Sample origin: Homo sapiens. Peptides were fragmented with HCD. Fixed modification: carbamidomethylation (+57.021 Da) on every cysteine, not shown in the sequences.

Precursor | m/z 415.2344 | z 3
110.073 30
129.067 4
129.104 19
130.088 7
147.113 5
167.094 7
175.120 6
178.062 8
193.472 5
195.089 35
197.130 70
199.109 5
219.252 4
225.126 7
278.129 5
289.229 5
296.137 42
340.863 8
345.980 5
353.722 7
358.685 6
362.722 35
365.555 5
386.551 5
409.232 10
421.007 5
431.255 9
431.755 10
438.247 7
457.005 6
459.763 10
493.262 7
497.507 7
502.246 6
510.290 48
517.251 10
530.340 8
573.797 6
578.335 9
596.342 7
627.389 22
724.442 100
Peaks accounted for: 110.073 -> H immonium, 129.104 -> y1-H2O, 130.088 -> y1-NH3, 147.113 -> y1, 167.094 -> int GH-CO, 195.089 -> int GH, 197.130 -> a2, 199.109 -> int PT, 225.126 -> b2, 278.129 -> int TGH-H2O, 296.137 -> int TGH, 353.722 -> y7-H2O++, 362.722 -> y7++, 409.232 -> prec-H2O+++, 431.255 -> y8++, 431.755 -> y8++ 13C, 459.763 -> y9++, 502.246 -> b5-H2O, 510.290 -> y10++, 530.340 -> y5, 578.335 -> int PPGPTK, 627.389 -> y6, 724.442 -> y7
Likeliest peptide: [Gln->pyro-Glu]-QLTGHPPGPTKK
Reliability: 0.99
Modifications: cyclisation to pyroglutamate on the N-terminus | Chemical formula: C56H90N16O16 | Monoisotopic mass: 1242.6721 Da | Mass error: +7.5 ppm | Backbone bonds with an ion: 7 of 11 | Source protein: A-type potassium channel modulatory protein KCNIP2 (KCNIP2, Q9NS61) | Organism: Homo sapiens